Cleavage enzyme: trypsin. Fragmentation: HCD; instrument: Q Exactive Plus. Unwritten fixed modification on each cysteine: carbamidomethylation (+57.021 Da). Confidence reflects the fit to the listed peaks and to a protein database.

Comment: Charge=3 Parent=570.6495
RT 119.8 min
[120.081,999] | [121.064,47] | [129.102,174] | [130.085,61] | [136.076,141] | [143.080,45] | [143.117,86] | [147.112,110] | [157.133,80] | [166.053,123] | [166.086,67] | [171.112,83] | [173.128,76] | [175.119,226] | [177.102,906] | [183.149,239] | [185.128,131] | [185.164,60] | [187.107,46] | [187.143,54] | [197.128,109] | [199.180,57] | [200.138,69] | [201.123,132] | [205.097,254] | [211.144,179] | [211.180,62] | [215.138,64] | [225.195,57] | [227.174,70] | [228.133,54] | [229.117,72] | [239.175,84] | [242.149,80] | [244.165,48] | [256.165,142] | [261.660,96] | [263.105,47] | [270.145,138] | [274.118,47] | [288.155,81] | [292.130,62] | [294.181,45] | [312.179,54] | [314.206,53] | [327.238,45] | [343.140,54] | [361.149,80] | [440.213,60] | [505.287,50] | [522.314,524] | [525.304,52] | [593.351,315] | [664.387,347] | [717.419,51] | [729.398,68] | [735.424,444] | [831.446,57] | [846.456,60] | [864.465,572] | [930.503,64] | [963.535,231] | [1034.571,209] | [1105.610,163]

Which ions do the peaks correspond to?
175.119 y1 | 312.179 y2 | 522.314 y4 | 261.660 y4^2 | 593.351 y5 | 664.387 y6 | 735.424 y7 | 864.465 y8 | 963.535 y9 | 1034.571 y10 | 1105.610 y11 | 205.097 b2 | 292.130 b3 | 505.287 y4-NH3 | 274.118 b3-H2O | 361.149 b4-H2O | 729.398 b8-H2O | 177.102 a2 | 143.080 int AA | 143.117 int AV-CO | 157.133 int LA-CO | 171.112 int AV | 173.128 int SI-CO | 183.149 int PL-CO | 185.128 int LA | 199.180 int IL-CO | 201.123 int SI | 211.144 int PL | 227.174 int IL | 229.117 int VE | 242.149 int AAV | 256.165 int LAA | 270.145 int SSI-H2O | 288.155 int SSI | 314.206 int SIL | 120.081 imm F

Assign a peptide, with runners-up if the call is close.
GFSSILAAVEAAAPLHR (high)

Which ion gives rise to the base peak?
m/z 120.081 is labelled imm F, which refers to the immonium ion of phenylalanine.

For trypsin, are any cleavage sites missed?
None.

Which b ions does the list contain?
b2 and b3.